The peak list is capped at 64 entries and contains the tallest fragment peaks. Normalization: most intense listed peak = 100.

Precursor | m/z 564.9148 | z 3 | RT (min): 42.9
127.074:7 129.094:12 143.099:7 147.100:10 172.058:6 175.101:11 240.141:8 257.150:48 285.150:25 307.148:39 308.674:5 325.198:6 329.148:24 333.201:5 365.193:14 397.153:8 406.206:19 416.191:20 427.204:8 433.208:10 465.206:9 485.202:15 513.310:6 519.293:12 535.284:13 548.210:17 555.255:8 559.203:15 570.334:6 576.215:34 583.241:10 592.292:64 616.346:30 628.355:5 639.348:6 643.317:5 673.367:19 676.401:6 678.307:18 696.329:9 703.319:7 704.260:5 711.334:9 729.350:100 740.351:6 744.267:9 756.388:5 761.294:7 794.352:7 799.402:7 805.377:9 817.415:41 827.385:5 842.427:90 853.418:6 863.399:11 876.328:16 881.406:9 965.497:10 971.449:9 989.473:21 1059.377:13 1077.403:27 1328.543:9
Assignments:
| m/z | ion |
|---|---|
| 307.148 | y2+ |
| 308.674 | y5++ |
| 406.206 | y3+ |
| 416.191 | b3+ |
| 519.293 | y4+ |
| 559.203 | b4-NH3+ |
| 576.215 | b4+ |
| 616.346 | y5+ |
| 673.367 | y6+ |
| 744.267 | b6-NH3+ |
| 761.294 | b6+ |
| 799.402 | y8-H2O+ |
| 817.415 | y8+ |
| 876.328 | b7+ |
| 971.449 | y10-H2O+ |
| 989.473 | y10+ |
| 1059.377 | b10-H2O+ |
| 1077.403 | b10+ |
Top candidate: [Carbamidomethyl]-RDSC[Carbamidomethyl]QGDSGGPLVC[Carbamidomethyl]K (prob. 70%); other (prob. 30%)
Precursor neutral mass: 1691.723 Da

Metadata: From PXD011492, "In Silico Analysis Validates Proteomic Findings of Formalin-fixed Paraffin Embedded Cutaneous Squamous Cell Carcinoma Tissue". Species: Homo sapiens. Recorded for this sample: material: skin tissue, formalin-fixed paraffin-embedded, laser-capture microdissected; clinical group: cutaneous squamous cell carcinoma tumor. The digesting enzyme was trypsin. Instrument = LTQ Orbitrap.